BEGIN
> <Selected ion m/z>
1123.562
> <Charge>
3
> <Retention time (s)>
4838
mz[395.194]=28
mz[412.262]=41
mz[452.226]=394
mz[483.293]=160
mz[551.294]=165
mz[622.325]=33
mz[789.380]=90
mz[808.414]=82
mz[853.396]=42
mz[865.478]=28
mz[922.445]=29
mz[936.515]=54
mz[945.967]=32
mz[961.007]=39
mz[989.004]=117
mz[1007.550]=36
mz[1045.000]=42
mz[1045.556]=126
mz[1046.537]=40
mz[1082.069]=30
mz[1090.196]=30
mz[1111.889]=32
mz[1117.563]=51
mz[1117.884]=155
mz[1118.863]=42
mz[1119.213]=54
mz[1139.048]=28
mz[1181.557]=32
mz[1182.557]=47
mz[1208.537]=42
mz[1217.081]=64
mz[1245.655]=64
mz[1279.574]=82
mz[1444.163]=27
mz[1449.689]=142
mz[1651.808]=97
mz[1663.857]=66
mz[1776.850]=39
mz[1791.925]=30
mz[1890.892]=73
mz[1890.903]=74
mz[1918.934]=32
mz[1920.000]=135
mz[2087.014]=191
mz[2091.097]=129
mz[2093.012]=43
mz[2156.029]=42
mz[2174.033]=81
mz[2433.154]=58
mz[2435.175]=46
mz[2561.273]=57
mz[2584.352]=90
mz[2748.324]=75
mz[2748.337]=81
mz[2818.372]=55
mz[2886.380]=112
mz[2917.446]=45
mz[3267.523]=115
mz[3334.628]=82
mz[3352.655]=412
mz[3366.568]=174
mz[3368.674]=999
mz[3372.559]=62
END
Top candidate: QLGIAPGDLAASTSPVNAQQGIADGNNWAVGGYR - near certain, 98%
Elemental formula: C145H226N44O49
Calculated mass: 3367.6545 Da
Bond coverage: 19 of 33
Precursor neutral mass: 3367.664 Da
Order not shown by the fragments: Q1-I4, P6-L9, S12-T13, P15-V16, G21-I22, D24-N26, G31-R34
Peaks accounted for: p+ (3368.674), y4+ (452.226), y20+ (2087.014), y5+ (551.294), b5+ (483.293), p-NH3+++ (1117.884), y14+ (1449.689), b20+ (1920.000), y29+ (2886.380), y15++ (789.380), y12+ (1279.574), y7+ (808.414), y21+ (2174.033), y18+ (1890.892), b18+ (1663.857), y24++ (1217.081), y24+ (2433.154), b27+ (2561.273), b29+ (2818.372), b10+ (936.515), p-H2O+++ (1117.563), b30+ (2917.446), y11+ (1208.537), y16++ (853.396), y21-H2O+ (2156.029), b4+ (412.262), y17+ (1776.850), b11+ (1007.550), y6+ (622.325), y23++ (1181.557), b19+ (1791.925), y8+ (922.445), b9+ (865.478)

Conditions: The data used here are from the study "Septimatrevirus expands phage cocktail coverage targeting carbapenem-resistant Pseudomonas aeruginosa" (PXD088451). Protease used: trypsin. Source instrument: timsTOF HT.